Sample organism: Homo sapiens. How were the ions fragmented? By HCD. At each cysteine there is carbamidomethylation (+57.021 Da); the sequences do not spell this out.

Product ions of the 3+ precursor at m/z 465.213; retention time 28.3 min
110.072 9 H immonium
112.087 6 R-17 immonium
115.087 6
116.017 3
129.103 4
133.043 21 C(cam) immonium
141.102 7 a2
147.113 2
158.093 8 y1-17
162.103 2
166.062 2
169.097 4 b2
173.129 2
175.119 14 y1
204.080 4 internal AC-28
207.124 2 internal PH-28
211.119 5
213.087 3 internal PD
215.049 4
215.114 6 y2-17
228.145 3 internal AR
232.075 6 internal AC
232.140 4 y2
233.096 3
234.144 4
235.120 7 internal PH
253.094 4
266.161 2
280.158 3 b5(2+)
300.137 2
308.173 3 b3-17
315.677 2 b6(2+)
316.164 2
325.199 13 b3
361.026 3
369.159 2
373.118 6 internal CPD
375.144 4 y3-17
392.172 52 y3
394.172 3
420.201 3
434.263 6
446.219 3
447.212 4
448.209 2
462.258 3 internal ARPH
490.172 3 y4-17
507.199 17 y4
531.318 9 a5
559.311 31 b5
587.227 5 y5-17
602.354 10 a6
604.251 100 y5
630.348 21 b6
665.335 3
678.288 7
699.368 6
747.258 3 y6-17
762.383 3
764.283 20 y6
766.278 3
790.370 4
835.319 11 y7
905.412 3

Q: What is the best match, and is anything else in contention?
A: PARPHACPDCGR, 0.99

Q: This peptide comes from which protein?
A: Zinc finger protein 771 (ZNF771, Q7L3S4), residues 59 to 70.

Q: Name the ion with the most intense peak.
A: What appears at m/z 604.251 is y5, namely the last 5 residues (PDCGR), charge 1+.

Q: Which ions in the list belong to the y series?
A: y1, y2, y3, y4, y5, y6 and y7.